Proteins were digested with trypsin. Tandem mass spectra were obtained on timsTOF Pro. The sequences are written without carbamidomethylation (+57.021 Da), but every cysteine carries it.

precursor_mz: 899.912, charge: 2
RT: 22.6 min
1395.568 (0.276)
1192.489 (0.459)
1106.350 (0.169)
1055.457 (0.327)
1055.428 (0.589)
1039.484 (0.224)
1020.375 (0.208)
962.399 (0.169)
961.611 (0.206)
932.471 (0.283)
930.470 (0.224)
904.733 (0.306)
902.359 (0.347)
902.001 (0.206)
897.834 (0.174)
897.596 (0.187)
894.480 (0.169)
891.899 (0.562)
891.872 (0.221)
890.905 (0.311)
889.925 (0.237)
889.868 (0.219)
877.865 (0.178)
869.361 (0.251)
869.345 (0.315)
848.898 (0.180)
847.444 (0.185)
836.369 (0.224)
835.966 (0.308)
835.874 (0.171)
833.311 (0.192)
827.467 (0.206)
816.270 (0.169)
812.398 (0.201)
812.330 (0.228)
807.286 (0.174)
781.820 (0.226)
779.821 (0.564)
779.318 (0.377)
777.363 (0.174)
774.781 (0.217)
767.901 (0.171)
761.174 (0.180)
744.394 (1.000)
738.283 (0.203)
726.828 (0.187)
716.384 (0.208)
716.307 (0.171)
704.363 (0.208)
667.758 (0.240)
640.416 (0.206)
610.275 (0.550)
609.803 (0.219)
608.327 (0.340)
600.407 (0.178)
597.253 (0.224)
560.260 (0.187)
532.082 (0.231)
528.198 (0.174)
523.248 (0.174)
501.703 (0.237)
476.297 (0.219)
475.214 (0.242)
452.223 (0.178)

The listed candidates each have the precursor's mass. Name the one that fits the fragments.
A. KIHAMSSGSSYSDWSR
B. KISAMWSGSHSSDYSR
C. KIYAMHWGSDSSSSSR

KIYAMHWGSDSSSSSR, option C. Number of matched b and y ions: 3 for A, 2 for B and 10 for C.

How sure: 99%
Ions assigned:
ion	m/z
y5	523.248
y6 +S	610.275
y8 +SD	812.330
y9 +G	869.361
y10 +W	1055.428
y11 +H	1192.489
y14 2+ +YAM	779.318
y15 2+ +I	835.874
b6	744.394
b7 +W	930.470
precursor-H2O 2+	890.905
y14 2+ isotope	779.821
y15 2+ isotope	836.369